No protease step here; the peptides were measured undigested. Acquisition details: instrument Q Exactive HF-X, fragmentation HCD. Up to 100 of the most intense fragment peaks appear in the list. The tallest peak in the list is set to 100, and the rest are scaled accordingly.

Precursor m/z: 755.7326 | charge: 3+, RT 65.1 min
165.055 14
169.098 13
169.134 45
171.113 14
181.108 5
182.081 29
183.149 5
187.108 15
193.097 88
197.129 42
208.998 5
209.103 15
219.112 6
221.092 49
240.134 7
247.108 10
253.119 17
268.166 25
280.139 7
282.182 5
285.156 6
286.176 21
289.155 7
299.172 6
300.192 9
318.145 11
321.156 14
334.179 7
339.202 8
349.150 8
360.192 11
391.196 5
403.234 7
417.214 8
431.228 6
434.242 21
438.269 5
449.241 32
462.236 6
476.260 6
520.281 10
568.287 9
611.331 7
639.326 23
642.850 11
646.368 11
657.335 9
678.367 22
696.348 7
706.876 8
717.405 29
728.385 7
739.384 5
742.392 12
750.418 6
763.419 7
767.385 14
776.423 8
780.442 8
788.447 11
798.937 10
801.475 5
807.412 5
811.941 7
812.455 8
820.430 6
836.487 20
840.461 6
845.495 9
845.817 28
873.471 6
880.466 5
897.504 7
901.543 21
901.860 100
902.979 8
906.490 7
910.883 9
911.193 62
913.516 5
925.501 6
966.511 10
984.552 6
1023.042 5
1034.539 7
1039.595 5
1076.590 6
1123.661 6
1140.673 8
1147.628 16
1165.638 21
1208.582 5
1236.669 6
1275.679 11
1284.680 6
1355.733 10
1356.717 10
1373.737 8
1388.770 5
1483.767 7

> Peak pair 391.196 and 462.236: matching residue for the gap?
Observed difference: 71.040. Matching residue: alanine (A). Residue mass: 71.037.

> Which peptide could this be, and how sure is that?
* GYLGAPYGLHAPAVVAAHAPVAY [99%]

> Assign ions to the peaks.
mz,ion
182.081,y1
193.097,a2
221.092,b2
240.134,int. APA
253.119,y2
268.166,int. PAV
280.139,int. AAH
318.145,int. PYG
334.179,b3
339.202,int. LGAP
391.196,b4
431.228,y4-H2O
434.242,a5
438.269,int. PAVVA
449.241,y4
462.236,b5
520.281,y5
568.287,int. PYGLH
639.326,int. PYGLHA
657.335,y6
873.471,b18²⁺
966.511,y20²⁺
1023.042,y21²⁺
1165.638,y12
1236.669,y13
1373.737,y14

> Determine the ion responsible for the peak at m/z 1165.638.
It is y12 at m/z 1165.638: the last 12 residues (PAVVAAHAPVAY), charge 1+.

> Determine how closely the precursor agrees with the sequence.
The expected m/z is 755.7320, making the error +0.8 ppm.

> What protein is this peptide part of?
Uncharacterized protein (HERILL_LOCUS5718, A0A7R8UMG2), residues 17 to 39.